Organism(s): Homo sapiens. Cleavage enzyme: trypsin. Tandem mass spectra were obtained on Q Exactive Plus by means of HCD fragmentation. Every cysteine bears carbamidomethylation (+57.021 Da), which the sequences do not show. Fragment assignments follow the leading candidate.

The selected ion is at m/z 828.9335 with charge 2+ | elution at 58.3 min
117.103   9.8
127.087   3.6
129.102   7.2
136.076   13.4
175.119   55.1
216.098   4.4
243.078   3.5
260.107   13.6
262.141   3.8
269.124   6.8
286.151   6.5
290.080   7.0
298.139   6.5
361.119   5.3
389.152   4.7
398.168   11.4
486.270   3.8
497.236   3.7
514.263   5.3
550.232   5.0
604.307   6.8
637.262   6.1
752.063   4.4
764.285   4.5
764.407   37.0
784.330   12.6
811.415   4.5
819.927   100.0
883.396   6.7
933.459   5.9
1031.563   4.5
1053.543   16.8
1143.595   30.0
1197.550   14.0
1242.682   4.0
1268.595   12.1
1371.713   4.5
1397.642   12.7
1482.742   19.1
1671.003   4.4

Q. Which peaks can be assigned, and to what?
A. 175.119 is y1; 604.307 is y5; 933.459 is y8; 1143.595 is y10; 1242.682 is y11; 1371.713 is y12; 764.407 is y13++; 286.151 is b2; 514.263 is b4; 1053.543 is b9; 1482.742 is b13; 269.124 is b2-NH3; 398.168 is b3-NH3; 497.236 is b4-NH3; 486.270 is a4; 819.927 is parent-H2O++; 216.098 is int(SQ)

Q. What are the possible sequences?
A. EREVPISLEVSQDR
Confidence: very high, 99%
Likely interfering peptide: VCEAGSGLVFSCQDK (2+, m/z 828.87): 260.107 is b2; 262.141 is y2; 389.152 is b3; 550.232 is y4; 637.262 is y5; 784.330 is y6; 883.396 is y7; 1197.550 is y11; 1268.595 is y12; 1397.642 is y13